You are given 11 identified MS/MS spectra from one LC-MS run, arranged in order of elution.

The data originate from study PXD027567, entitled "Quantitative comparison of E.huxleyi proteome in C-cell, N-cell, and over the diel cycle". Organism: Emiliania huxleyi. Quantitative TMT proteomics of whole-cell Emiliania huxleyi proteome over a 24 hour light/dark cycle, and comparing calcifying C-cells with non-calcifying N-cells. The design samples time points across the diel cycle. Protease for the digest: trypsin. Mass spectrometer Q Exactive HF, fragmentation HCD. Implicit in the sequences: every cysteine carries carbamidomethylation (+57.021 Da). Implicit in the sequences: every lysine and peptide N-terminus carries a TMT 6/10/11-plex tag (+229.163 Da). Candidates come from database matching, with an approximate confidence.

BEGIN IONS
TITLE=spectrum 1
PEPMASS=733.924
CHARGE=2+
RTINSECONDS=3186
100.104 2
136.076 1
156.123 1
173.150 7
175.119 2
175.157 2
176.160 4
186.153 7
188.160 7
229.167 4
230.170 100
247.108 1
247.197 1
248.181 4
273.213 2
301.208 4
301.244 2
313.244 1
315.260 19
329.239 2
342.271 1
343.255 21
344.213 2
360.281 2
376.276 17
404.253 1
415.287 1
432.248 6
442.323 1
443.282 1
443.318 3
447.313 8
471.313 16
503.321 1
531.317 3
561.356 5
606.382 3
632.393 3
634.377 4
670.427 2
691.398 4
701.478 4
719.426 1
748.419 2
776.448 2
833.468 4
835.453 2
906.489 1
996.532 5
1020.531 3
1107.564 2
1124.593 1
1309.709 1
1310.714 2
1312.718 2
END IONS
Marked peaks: 136.076 immonium Y, 230.170 intact tag, 315.260 a1, 343.255 b1, 376.276 y1, 443.318 a2, 447.313 y2, 471.313 b2, 561.356 y3, 606.382 a3, 632.393 y4, 634.377 b3, 691.398 b4, 719.426 y5, 748.419 b5, 776.448 y6, 833.468 y7, 835.453 b6, 906.489 b7, 996.532 y8, 1020.531 b8, 1107.564 y9-NH3, 1124.593 y9
Proposed sequence: IQYGGSANAK
Match confidence: almost certain
Stretches of unproven order: none

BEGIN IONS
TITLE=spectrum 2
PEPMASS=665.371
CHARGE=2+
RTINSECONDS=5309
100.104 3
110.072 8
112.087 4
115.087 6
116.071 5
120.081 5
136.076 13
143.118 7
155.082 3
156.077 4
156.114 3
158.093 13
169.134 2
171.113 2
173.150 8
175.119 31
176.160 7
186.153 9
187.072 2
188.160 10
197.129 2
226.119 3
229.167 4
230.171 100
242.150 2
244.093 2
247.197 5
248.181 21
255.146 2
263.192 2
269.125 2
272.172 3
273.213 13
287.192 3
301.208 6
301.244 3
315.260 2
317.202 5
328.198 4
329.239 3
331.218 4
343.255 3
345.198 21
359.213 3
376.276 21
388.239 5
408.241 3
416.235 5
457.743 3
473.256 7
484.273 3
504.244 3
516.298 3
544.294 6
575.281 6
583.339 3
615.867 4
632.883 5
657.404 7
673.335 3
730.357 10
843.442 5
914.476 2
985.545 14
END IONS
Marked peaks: 112.087 immonium R-NH3, 158.093 y1-NH3, 175.119 y1, 230.171 intact tag, 242.150 GLA internal, 317.202 a1, 328.198 y3-NH3, 345.198 b1, 388.239 a2, 416.235 b2, 473.256 b3, 484.273 y11-H2O^2+, 516.298 a4, 544.294 b4, 657.404 y7, 673.335 b5, 730.357 b6, 843.442 b7, 914.476 b8, 985.545 y11
Proposed sequence: DAGAEGLAAGLR
Match confidence: almost certain
Stretches of unproven order: A9-L11

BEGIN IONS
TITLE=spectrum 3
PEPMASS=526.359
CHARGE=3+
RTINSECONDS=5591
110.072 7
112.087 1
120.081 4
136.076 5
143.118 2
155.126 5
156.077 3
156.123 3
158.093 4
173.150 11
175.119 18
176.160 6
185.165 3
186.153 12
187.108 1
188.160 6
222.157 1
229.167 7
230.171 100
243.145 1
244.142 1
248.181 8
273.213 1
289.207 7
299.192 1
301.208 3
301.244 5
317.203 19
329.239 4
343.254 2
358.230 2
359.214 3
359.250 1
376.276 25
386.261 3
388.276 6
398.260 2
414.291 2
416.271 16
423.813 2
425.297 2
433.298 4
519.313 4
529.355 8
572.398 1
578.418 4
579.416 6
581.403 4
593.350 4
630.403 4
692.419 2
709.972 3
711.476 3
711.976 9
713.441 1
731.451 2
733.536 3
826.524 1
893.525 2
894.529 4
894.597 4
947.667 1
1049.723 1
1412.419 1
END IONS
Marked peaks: 230.171 intact tag, 289.207 a1, 317.203 b1, 359.250 y1-NH3, 376.276 y1, 388.276 a2, 398.260 b2-H2O, 416.271 b2, 423.813 y3^2+, 529.355 b3, 572.398 y6-H2O^2+, 581.403 y6^2+, 630.403 b4, 713.441 b5-H2O, 731.451 b5, 733.536 y2, 826.524 b6-H2O, 947.667 y4
Proposed sequence: SVITTIKK
Match confidence: almost certain
Stretches of unproven order: none

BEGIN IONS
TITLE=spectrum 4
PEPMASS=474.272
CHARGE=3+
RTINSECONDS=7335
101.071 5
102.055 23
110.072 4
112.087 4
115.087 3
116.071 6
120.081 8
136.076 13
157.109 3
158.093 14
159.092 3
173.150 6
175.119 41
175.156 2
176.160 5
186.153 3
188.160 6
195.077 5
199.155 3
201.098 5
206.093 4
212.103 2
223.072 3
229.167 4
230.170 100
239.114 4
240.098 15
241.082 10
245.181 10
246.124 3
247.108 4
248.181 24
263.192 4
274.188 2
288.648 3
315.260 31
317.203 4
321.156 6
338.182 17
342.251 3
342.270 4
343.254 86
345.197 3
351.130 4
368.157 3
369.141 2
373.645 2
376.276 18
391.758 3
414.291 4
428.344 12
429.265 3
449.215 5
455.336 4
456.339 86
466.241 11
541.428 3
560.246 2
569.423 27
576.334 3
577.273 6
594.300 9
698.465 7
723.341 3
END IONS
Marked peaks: 101.071 immonium Q, 102.055 immonium E, 112.087 immonium R-NH3, 136.076 immonium Y, 157.109 y1-H2O, 158.093 y1-NH3, 175.119 y1, 230.170 intact tag, 315.260 a1, 321.156 y2-NH3, 338.182 y2, 343.254 b1, 428.344 a2, 449.215 y3-NH3, 456.339 b2, 466.241 y3, 541.428 a3, 569.423 b3, 577.273 y4-NH3, 594.300 y4, 698.465 b4, 723.341 y5
Proposed sequence: LLLEEQQYR
Match confidence: almost certain
Stretches of unproven order: none

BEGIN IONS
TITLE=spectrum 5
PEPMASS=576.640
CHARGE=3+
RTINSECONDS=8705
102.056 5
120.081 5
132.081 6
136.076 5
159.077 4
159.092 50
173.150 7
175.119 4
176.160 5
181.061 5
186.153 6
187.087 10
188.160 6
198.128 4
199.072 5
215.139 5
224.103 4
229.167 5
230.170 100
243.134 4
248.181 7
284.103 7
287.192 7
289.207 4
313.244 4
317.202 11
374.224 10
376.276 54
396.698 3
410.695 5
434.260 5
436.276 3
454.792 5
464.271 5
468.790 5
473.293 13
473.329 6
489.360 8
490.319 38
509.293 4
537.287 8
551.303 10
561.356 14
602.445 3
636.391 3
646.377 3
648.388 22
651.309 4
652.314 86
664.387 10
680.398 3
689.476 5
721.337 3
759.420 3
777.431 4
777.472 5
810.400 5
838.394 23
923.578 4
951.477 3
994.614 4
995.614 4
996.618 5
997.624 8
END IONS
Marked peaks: 102.056 immonium E, 136.076 immonium Y, 159.077 SA internal, 159.092 immonium W, 215.139 LE-CO internal, 230.170 intact tag, 243.134 LE internal, 287.192 b1, 374.224 b2, 376.276 y1, 473.293 y2-NH3, 490.319 y2, 509.293 a3, 537.287 b3, 561.356 y3, 648.388 y4, 652.314 b4, 759.420 y5-H2O, 777.431 y5, 810.400 a5, 838.394 b5, 951.477 b6
Proposed sequence: GSYDWLESANK
Match confidence: almost certain
Stretches of unproven order: none

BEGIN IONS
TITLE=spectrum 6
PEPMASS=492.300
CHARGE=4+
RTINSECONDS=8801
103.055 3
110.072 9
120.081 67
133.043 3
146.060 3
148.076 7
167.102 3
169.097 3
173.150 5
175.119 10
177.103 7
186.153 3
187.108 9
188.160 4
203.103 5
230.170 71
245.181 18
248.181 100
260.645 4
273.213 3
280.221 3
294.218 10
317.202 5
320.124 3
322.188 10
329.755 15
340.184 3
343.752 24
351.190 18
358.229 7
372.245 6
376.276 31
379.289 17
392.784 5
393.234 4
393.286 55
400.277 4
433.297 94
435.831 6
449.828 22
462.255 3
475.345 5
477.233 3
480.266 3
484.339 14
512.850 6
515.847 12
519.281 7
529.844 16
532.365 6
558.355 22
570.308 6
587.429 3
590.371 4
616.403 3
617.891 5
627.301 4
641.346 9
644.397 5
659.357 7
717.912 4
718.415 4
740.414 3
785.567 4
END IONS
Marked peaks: 120.081 immonium F, 133.043 immonium C(cam), 230.170 intact tag, 294.218 b1^2+, 320.124 FGD internal, 343.752 b2^2+, 376.276 y1, 393.286 b3^2+, 433.297 y2, 449.828 b4^2+, 529.844 b5^2+, 532.365 y3, 558.355 b6^2+, 587.429 b1, 717.912 b9^2+, 718.415 b9^2+ isotope, 785.567 b3
Proposed sequence: KVVICGFGDVGK
Match confidence: almost certain
Stretches of unproven order: F7-D9

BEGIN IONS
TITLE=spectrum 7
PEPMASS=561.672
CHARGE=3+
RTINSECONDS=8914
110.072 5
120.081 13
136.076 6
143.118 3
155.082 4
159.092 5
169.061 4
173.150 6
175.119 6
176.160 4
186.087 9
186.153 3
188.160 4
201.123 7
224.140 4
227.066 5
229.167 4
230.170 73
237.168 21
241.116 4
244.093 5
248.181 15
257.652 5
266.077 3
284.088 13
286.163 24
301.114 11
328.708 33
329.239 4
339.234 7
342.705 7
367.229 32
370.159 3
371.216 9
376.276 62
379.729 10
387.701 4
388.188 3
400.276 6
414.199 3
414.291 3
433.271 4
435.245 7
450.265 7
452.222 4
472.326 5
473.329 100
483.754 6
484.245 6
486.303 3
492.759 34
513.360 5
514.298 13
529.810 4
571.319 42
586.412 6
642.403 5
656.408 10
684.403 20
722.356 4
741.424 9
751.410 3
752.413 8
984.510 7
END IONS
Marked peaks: 110.072 immonium H, 120.081 immonium F, 186.087 GQ internal, 230.170 intact tag, 237.168 y2^2+, 244.093 QD internal, 257.652 b2^2+, 286.163 b3^2+, 301.114 GQD internal, 339.234 a1, 342.705 b4^2+, 367.229 b1, 371.216 b5^2+, 376.276 y1, 414.199 IGQD internal, 435.245 b6^2+, 473.329 y2, 483.754 b7-H2O^2+, 484.245 b7-NH3^2+, 486.303 a2, 492.759 b7^2+, 514.298 b2, 571.319 b3, 586.412 y3, 656.408 a4, 684.403 b4, 741.424 b5, 984.510 b7
Proposed sequence: HFGIGQDILPK
Match confidence: almost certain
Stretches of unproven order: none

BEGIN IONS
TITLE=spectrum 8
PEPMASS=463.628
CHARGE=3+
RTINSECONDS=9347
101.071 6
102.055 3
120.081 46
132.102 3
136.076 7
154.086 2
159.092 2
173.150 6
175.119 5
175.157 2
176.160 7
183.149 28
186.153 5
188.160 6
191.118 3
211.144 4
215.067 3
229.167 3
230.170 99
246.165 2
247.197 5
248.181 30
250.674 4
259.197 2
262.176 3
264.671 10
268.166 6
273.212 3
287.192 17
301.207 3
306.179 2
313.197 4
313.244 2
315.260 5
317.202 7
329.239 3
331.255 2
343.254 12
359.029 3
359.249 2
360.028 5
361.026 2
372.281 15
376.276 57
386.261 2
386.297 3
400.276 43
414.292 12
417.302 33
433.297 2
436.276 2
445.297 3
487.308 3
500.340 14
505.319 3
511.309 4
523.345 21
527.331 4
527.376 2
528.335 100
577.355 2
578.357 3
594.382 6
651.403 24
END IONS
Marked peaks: 101.071 immonium Q, 120.081 immonium F, 183.149 PL-CO internal, 211.144 PL internal, 230.170 intact tag, 259.197 a1, 262.176 y2^2+, 268.166 PLG internal, 287.192 b1, 359.249 y1-NH3, 372.281 a2, 376.276 y1, 400.276 b2, 500.340 a3, 511.309 b3-NH3, 523.345 y2, 528.335 b3, 577.355 y3-NH3, 594.382 y3, 651.403 y4
Proposed sequence: GLQPLGAFK
Match confidence: almost certain
Stretches of unproven order: P4-L5

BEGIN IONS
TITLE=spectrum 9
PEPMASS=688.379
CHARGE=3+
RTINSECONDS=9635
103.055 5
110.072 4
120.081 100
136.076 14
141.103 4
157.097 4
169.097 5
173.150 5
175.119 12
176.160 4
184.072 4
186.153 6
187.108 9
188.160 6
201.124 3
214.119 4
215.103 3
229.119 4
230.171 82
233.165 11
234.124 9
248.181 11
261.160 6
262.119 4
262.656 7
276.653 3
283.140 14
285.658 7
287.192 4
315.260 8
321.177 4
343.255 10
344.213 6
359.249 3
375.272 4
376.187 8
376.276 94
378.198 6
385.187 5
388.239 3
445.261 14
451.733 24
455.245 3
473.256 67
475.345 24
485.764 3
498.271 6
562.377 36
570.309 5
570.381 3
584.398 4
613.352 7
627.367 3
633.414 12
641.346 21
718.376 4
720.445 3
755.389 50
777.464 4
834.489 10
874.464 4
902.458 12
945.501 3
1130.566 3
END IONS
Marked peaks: 120.081 immonium F, 141.103 PA-CO internal, 157.097 VG internal, 169.097 PA internal, 187.108 SV internal, 201.124 LD-CO internal, 214.119 VGG internal, 215.103 DV internal, 229.119 LD internal, 230.171 intact tag, 233.165 FL-CO internal, 234.124 NF-CO internal, 261.160 FL internal, 262.119 NF internal, 283.140 PAN internal, 287.192 b1, 344.213 b2, 359.249 y1-NH3, 376.187 FLD internal, 376.276 y1, 445.261 a3, 455.245 b3-H2O, 473.256 b3, 475.345 y2, 562.377 y3, 570.309 b4, 613.352 a5, 633.414 y4, 641.346 b5, 720.445 y5, 755.389 b6, 777.464 y6, 834.489 y7, 874.464 a7, 902.458 b7, 1130.566 b9
Proposed sequence: GGEPANFLDVGGSASVK
Match confidence: almost certain
Stretches of unproven order: L8-D9

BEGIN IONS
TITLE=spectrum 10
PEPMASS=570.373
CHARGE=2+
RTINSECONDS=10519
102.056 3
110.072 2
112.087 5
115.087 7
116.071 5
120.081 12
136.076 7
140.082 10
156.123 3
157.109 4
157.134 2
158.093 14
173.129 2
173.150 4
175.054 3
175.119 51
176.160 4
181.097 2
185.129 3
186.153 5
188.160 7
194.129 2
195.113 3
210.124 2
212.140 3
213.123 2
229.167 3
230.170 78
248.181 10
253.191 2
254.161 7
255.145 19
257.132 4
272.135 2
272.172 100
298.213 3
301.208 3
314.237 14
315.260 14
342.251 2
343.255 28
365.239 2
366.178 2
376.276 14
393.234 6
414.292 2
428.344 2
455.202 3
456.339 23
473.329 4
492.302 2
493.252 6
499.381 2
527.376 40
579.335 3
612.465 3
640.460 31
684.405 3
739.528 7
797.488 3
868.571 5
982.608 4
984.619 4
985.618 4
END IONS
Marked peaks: 102.056 immonium E, 112.087 immonium R-NH3, 157.109 y1-H2O, 157.134 LA-CO internal, 158.093 y1-NH3, 175.119 y1, 185.129 LA internal, 230.170 intact tag, 254.161 y2-H2O, 255.145 y2-NH3, 272.172 y2, 298.213 LAL internal, 315.260 a1, 343.255 b1, 428.344 a2, 456.339 b2, 499.381 a3, 527.376 b3, 612.465 a4, 640.460 b4, 684.405 y6, 739.528 b5, 797.488 y7, 868.571 b6
Proposed sequence: LLALVEPR
Match confidence: almost certain
Stretches of unproven order: none

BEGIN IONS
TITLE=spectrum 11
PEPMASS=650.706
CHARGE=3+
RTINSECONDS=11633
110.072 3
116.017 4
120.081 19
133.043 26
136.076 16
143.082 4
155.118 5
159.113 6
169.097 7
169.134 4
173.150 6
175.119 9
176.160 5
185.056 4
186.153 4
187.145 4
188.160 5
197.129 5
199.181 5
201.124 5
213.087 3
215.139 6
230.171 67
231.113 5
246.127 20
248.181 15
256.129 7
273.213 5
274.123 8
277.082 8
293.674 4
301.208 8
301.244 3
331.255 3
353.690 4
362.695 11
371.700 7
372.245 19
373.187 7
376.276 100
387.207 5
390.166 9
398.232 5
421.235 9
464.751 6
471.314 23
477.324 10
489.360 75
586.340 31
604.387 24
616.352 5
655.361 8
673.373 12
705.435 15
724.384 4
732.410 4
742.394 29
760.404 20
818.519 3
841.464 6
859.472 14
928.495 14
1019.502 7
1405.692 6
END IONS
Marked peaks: 133.043 immonium C(cam), 187.145 LT-CO internal, 197.129 LT-H2O internal, 215.139 LT internal, 230.171 intact tag, 246.127 CL-CO internal, 273.213 a1, 274.123 CL internal, 301.208 b1, 372.245 b2, 376.276 y1, 387.207 CLL internal, 471.314 b3, 489.360 y2, 586.340 b4, 604.387 y3, 655.361 b5-H2O, 673.373 b5, 705.435 y4, 732.410 a6, 742.394 b6-H2O, 760.404 b6, 818.519 y5, 841.464 b7-H2O, 859.472 b7, 1019.502 b8
Proposed sequence: AAVDSSVCLLTDIK
Match confidence: almost certain
Stretches of unproven order: none